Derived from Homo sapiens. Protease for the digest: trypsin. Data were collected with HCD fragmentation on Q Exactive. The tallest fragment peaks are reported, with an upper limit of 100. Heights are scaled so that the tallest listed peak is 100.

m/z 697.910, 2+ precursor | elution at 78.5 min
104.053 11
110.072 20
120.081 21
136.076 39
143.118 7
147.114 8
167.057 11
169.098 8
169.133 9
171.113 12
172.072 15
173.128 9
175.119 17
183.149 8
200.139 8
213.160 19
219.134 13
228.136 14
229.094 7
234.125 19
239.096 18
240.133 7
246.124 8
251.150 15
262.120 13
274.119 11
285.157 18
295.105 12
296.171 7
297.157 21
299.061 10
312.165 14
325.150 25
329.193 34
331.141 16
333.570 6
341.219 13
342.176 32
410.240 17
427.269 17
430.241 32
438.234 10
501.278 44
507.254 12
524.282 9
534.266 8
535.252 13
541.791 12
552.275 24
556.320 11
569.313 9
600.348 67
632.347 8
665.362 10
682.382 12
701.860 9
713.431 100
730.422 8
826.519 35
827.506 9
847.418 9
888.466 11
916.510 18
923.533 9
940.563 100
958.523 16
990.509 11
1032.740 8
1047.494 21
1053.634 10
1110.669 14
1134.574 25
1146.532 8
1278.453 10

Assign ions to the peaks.
175.119 y1 +R; 329.193 y3 +PG; 430.241 y4 +T; 501.278 y5 +A; 600.348 y6 +V; 713.431 y7 +I; 826.519 y8 +I; 940.563 y9 +N; 1053.634 y10 +I; 1110.669 y11 +G; 171.113 b2 +LG; 285.157 b3 +N; 342.176 b4 +G; 569.313 b6 +IN; 682.382 b7 +I; 312.165 y3-NH3; 923.533 y9-NH3; 325.150 b4-NH3; 438.234 b5-NH3; 552.275 b6-NH3; 665.362 b7-NH3; 143.118 a2; 172.072 int GN; 200.139 int IN-CO; 213.160 int IV; 228.136 int IN; 229.094 int GNG; 341.219 int INI

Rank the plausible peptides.
LGNGINIIVATPGR (0.99)